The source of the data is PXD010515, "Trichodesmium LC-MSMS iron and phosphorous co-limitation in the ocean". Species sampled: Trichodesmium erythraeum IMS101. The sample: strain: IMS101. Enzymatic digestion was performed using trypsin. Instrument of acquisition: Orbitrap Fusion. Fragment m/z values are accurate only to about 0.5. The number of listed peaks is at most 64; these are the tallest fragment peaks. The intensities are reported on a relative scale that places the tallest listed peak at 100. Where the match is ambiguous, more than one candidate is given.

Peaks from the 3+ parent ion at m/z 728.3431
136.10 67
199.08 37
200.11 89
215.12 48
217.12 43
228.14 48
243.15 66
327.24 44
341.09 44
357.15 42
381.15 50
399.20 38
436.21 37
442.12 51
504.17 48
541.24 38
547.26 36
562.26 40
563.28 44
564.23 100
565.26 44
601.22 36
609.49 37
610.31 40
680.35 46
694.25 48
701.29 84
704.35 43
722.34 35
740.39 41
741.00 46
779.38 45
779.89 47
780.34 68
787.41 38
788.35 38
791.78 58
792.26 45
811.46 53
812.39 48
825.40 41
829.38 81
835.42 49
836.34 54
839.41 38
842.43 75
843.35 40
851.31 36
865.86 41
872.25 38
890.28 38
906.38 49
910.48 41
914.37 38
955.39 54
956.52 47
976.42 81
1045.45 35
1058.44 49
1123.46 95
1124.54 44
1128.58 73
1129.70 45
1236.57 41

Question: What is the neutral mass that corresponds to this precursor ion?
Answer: It is 2182.007 Da, since (m/z − 1.00728) × 3 gives that value.

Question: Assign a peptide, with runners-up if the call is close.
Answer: {"IENPFGC(+57.02)ELFFQHQNFR": "99%"}

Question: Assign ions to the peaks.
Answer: 564.23 -> y4, 1123.46 -> y8, 701.29 -> y5, 976.42 -> y7, 829.38 -> y6, 243.15 -> b2, 791.78 -> y12^2+, 215.12 -> a2, 1124.54 -> y8 isotope, 565.26 -> y4 isotope, 357.15 -> b3, 1236.57 -> y9, 562.26 -> y8^2+, 914.37 -> y14^2+, 436.21 -> y3, 601.22 -> b5, 722.34 -> precursor-H2O^3+

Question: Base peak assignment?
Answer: The ion y4 accounts for m/z 564.23: the last 4 residues (QNFR), charge 1+.

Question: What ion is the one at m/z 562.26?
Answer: That's y8^2+ at m/z 562.26, in other words the last 8 residues (FFQHQNFR), charge 2+.

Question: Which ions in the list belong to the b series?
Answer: b2, b3 and b5.